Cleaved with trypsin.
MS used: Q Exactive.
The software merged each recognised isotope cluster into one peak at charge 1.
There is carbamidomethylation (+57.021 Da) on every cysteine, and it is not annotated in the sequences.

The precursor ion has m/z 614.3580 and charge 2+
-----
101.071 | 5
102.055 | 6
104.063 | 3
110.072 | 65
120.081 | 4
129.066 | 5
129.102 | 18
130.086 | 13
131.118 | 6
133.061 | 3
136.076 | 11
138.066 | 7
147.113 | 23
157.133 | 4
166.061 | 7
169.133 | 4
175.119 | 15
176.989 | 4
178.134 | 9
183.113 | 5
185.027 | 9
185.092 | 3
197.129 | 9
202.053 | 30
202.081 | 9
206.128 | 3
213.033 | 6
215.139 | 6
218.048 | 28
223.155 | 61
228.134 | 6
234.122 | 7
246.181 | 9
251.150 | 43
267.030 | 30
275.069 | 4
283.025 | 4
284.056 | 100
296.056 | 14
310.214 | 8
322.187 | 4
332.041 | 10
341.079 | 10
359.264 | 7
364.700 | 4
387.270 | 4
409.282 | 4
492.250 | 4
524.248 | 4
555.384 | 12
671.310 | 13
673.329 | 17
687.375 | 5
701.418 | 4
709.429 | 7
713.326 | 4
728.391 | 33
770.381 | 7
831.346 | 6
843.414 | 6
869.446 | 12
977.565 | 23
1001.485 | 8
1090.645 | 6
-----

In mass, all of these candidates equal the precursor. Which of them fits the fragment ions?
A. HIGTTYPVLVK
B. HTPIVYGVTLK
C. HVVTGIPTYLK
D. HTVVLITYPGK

Answer: A, HIGTTYPVLVK. Ion matches (b and y): 10 for A, 2 for B, 2 for C and 2 for D.

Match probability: 99%
Labelled peaks:
* 147.113 = y(1)
* 246.181 = y(2)
* 359.264 = y(3)
* 555.384 = y(5)
* 977.565 = y(9)
* 1090.645 = y(10)
* 251.150 = b(2)
* 673.329 = b(6)
* 770.381 = b(7)
* 869.446 = b(8)
* 129.102 = y(1)-H2O
* 130.086 = y(1)-NH3
* 701.418 = y(6)-NH3
* 492.250 = b(5)-H2O
* 223.155 = a(2)
* 310.214 = int PVL
* 409.282 = int PVLV
* 110.072 = imm. H
* 136.076 = imm. Y